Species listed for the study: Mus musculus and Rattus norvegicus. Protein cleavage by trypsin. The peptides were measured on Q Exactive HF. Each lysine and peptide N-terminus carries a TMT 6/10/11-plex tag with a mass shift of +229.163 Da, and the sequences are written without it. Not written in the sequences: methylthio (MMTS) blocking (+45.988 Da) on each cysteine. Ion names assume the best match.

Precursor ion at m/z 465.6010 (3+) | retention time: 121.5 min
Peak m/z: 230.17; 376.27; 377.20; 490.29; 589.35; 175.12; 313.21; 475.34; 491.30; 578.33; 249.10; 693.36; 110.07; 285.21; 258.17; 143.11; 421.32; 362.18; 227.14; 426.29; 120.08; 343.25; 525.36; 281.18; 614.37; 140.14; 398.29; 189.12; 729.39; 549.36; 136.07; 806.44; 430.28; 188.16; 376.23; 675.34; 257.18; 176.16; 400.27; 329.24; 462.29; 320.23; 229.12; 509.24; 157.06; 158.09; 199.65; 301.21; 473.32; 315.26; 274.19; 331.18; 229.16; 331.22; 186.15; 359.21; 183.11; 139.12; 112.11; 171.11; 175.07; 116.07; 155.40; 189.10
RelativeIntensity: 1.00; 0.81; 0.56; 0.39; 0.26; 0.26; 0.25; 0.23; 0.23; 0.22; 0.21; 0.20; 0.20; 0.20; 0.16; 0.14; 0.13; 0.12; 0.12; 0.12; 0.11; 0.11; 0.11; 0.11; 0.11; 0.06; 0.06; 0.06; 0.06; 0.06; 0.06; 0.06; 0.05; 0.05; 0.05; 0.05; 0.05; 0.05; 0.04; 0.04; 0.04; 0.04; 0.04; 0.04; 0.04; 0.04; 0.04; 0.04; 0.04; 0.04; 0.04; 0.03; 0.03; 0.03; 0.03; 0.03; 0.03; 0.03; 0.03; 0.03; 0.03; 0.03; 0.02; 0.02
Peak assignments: tag ion 230.17 | y1 376.27 | b1 377.20 | b2-CH4SO 426.29 | a2 462.29 | b2 490.29 | y2 491.30 | b3-CH4SO 525.36 | y3 578.33 | b3 589.35 | y4-H2O 675.34 | y4 693.36 | y5 806.44
Peptide call: M(ox)LVLDSDK, 99%
Mods: oxidation on M1; Elemental formula: C55[13C]8H109N11[15N]2O19S; Precursor mass error: -5.8 ppm; Intensity explained: 51%; Backbone bonds with an ion: 7 of 7; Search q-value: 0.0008; Neutral mass: 1393.781 Da